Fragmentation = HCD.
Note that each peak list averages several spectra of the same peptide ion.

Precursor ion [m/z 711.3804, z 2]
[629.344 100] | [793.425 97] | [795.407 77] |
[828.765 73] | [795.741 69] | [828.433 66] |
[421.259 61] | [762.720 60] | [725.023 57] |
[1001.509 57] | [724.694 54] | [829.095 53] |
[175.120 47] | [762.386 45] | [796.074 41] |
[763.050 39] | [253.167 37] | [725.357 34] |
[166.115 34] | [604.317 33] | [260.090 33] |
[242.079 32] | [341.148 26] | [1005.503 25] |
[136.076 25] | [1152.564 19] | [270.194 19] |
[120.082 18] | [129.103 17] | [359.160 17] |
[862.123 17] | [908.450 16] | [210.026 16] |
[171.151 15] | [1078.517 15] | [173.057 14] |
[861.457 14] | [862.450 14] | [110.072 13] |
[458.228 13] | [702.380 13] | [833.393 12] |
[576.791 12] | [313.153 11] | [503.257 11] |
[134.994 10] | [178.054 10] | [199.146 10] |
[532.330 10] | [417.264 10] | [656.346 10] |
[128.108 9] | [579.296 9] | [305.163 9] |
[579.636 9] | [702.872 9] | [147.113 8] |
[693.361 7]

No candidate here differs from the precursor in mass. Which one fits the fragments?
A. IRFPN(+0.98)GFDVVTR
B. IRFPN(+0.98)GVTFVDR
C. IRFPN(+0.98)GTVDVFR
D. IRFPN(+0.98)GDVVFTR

Option: C; peptide: IRFPN(+0.98)GTVDVFR.

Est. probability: 0.99
Peaks accounted for: y_1 at 175.120, y_3 at 421.259, y_7 at 793.425, y_8 at 908.450, y_9 at 1005.503, y_9++ at 503.257, y_10 at 1152.564, y_10++ at 576.791, b_2 at 270.194, b_3 at 417.264, b_5 at 629.344, b_9 at 1001.509, y_2-NH3 at 305.163, b_2-NH3 at 253.167, precursor-H2O++ at 702.380, precursor-NH3++ at 702.872, F immonium at 120.082